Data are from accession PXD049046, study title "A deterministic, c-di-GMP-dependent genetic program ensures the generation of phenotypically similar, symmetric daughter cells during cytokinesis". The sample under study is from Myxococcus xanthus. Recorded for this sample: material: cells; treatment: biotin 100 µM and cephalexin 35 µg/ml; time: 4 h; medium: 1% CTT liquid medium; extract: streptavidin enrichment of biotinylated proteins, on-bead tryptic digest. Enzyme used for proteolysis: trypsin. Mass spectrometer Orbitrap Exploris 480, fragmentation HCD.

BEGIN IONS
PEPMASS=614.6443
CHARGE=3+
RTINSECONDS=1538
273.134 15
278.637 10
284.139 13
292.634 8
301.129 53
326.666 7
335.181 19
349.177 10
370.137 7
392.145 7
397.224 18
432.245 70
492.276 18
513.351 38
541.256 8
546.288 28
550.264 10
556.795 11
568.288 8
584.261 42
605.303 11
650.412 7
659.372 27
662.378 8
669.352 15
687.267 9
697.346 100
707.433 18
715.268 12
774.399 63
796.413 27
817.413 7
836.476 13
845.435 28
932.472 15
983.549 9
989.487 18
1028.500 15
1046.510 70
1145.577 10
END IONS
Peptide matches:
1) HYPWLVGGSADLNPSTK, near certain, 99%
Modifications: none | Chemical formula: C84H124N22O25 | Calculated mass: 1840.9108 Da | Matched intensity: 73% | Neutral mass: 1840.911 Da
Identified fragments:
y4 432.25
y5 546.29
y6 659.37
y7 774.40
y8 845.44
y9 932.47
y10 989.49
y11 1046.51
y12 1145.58
b2 301.13
b4 584.26
b4^2 292.63
b5 697.35
b5^2 349.18
b6 796.41
y11-H2O 1028.50
a2 273.13
a5 669.35
PW internal 284.14
PWL internal 397.22